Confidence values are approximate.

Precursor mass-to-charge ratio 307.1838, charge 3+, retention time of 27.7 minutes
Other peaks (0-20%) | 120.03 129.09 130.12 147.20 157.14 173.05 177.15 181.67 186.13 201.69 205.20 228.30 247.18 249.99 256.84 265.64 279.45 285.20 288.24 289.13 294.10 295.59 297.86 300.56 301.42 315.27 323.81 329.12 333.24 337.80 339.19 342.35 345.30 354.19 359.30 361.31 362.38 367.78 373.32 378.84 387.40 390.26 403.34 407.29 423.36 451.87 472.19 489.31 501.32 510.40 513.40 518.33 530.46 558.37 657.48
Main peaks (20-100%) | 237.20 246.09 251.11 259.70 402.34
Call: GKGFQGVVK (99%)
Mods: none; Precursor mass error: +0.9 ppm; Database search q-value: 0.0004; From protein: Large ribosomal subunit protein uL3 (rplC, Q8A476); Protein's organism: Bacteroides thetaiotaomicron; Order not fixed by the main ion series: G1-K2, G3-F4
Ions assigned: 402.34: y4, 259.70: b5++, 246.09: y2, 265.64: y5++, 337.80: b7++, 345.30: y3, 279.45: b6-H2O++, 329.12: b7-H2O++ or b7-NH3++, 513.40: y5-NH3, 186.13: b2, 367.78: y7++, 201.69: y4++, 390.26: b4, 518.33: b5, 403.34: y4 13C, 147.20: y1, 228.30: y2-H2O, 120.03: immonium F, 501.32: b5-NH3, 387.40: b8++

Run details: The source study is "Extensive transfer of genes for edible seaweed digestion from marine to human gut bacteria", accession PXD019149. Derived from Bacteroides thetaiotaomicron. Sample conditions: strain: 3731. The digest was prepared with trypsin. Recorded with CID fragmentation (instrument: LTQ Orbitrap Classic). Low-resolution MS/MS; allow 0.5 m/z on fragment masses.